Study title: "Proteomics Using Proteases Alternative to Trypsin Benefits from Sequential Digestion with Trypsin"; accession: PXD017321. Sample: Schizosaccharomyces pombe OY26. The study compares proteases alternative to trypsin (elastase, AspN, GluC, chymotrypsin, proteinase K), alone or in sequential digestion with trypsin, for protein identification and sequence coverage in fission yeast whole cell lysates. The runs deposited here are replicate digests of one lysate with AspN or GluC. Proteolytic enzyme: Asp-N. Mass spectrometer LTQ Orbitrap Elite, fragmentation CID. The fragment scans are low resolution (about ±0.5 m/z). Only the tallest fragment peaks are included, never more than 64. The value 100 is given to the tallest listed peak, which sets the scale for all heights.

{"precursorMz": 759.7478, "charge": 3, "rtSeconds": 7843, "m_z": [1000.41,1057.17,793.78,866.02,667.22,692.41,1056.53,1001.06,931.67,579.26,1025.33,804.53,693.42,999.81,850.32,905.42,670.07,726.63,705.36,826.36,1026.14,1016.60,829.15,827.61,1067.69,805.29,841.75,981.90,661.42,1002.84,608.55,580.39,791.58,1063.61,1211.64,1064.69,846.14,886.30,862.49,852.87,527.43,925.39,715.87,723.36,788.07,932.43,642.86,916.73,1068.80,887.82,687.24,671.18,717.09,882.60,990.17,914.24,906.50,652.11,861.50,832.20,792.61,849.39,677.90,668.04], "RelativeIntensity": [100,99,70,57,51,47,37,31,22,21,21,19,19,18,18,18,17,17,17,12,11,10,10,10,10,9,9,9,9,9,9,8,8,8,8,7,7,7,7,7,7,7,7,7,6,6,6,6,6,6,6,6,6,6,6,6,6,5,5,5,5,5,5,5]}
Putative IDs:
* DLAEQLGVKIFSANVIYHLF [almost certain]
Calculated mass: 2276.2205 Da | Precursor error: +0.5 ppm | Matched intensity: 51% | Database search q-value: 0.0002 | Species: Schizosaccharomyces pombe | Observed mass: 2276.222 Da | Residues the ladder does not order: D1-L2, A3-L6, G7-V8, K9-I10, S12-A13
Fragment annotation: 579.26 [y4]; 580.39 [y4 iso1]; 667.22 [b18³⁺]; 692.41 [y5]; 693.42 [y5 iso1]; 726.63 [y12²⁺]; 791.58 [y6]; 792.61 [y6 iso1]; 793.78 [b15²⁺]; 804.53 [y14²⁺]; 826.36 [b8]; 850.32 [b16²⁺]; 905.42 [y7]; 906.50 [y7 iso1]; 931.67 [b17²⁺]; 1000.41 [b18²⁺]; 1025.33 [y18²⁺]; 1056.53 [b19²⁺]; 1063.61 [y9]; 1067.69 [b10]; 1068.80 [b10 iso1]